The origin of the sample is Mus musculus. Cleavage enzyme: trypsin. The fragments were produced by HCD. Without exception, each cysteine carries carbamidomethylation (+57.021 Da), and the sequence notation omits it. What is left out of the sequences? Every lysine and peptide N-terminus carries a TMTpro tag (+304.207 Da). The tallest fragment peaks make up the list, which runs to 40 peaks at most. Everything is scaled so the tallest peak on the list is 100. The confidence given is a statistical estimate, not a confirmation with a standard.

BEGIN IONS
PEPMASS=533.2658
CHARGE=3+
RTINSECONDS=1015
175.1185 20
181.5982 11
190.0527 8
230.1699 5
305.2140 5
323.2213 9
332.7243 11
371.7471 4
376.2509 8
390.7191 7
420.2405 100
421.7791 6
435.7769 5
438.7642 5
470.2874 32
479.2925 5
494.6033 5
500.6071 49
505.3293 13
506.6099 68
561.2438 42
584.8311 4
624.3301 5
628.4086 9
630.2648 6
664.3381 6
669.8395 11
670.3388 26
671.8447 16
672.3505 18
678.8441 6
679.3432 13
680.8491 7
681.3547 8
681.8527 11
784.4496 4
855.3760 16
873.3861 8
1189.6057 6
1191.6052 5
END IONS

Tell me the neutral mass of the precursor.
The m/z less the proton mass (1.00728), all multiplied by 3, is 1596.776 Da.

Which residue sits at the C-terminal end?
The residue is arginine (R).

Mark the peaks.
500.6071 p-H3PO4(3+), 561.2438 y4, 470.2874 b6-H3PO4(2+), 175.1185 y1, 855.3760 y7-H3PO4, 628.4086 b3-NH3, 323.2213 b3(2+), 376.2509 b1, 630.2648 y5-H3PO4, 435.7769 b5(2+), 305.2140 whole tag, 371.7471 b4(2+)

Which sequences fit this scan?
ALRPQS(ph)PCER
Certainty: very high

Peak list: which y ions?
y1 and y4.

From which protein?
Ankyrin 3, epithelial (Ank3, S4R2S8), residues 1416 to 1425.

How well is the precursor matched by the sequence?
Compared with the calculated m/z (533.2662), the error amounts to -0.8 ppm.

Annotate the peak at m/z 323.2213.
The peak at m/z 323.2213 comes from b3(2+), that is, the first 3 residues (ALR), charge 2+.